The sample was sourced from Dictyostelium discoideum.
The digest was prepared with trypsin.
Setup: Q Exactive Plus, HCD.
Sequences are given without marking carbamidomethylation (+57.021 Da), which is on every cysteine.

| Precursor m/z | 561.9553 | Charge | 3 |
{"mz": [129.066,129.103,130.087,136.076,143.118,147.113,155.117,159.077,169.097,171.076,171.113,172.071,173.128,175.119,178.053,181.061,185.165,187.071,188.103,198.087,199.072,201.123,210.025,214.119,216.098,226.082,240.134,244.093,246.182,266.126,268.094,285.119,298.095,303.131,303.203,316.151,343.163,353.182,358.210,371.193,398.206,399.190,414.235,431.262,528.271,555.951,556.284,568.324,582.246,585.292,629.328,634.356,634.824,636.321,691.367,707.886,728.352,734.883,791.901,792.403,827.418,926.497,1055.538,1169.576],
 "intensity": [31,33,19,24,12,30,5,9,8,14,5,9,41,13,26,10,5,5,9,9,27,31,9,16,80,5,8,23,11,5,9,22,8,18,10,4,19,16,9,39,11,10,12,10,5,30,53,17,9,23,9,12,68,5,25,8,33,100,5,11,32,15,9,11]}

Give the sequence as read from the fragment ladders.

In neutral form, the 3+ precursor at m/z 561.9553 has a mass of 1682.844 Da.

y series, C-terminal residue first, counted from water plus a proton (19.018):
y1 147.113: +128.095 = K
y2 246.182: +99.069 = V
y3 303.203: +57.021 = G
y4 431.262: +128.059 = Q
y5 568.324: +137.062 = H
y6 728.352: +160.028 = C(+57.02)
y7 827.418: +99.066 = V
y8 926.497: +99.079 = V
y9 1055.538: +129.041 = E
y10 1169.576: +114.038 = N
Remaining mass between the last y ion and MH+: 514.28 = residues not identified by this step

b series, read from the N-terminus, starting from a proton (1.007):
b2 216.098: +215.091 = tentatively N + T, or Q + S, order unknown
b3 303.131: +87.033 = S
b 629.328: +326.197 = residues not identified by this step

From b 303.131, y 1169.576 and the neutral mass: 212.15 = tentatively L/I + V, order unknown

That gives [215.091]S[212.15]NEVVCHQGVK; these steps do not settle the rest.

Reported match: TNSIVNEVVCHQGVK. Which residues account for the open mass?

215.091 = TN (calculated 215.091)
212.15 = IV (calculated 212.152)
Whole peptide: calculated 1682.841 Da, measured 1682.844.

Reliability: near certain, 99%
Peaks accounted for: 129.10 is y1-H2O | 130.09 is y1-NH3 | 147.11 is y1 | 173.13 is int SI-CO | 188.10 is a2 | 198.09 is b2-H2O | 199.07 is b2-NH3 | 201.12 is int SI | 214.12 is int VN | 216.10 is b2 | 226.08 is int NE-H2O | 244.09 is int NE | 246.18 is y2 | 266.13 is int HQ | 285.12 is b3-H2O | 298.10 is int CH | 303.13 is b3 | 303.20 is y3 | 343.16 is int VNE | 398.21 is b4-H2O | 399.19 is b4-NH3 | 414.24 is y4-NH3 | 431.26 is y4 | 528.27 is y9++ | 555.95 is parent-H2O+++ | 556.28 is parent-NH3+++ | 568.32 is y5 | 585.29 is y10++ | 629.33 is b6 | 634.82 is y11++ | 691.37 is y12++ | 728.35 is y6 | 734.88 is y13++ | 791.90 is y14++ | 827.42 is y7 | 926.50 is y8 | 1055.54 is y9 | 1169.58 is y10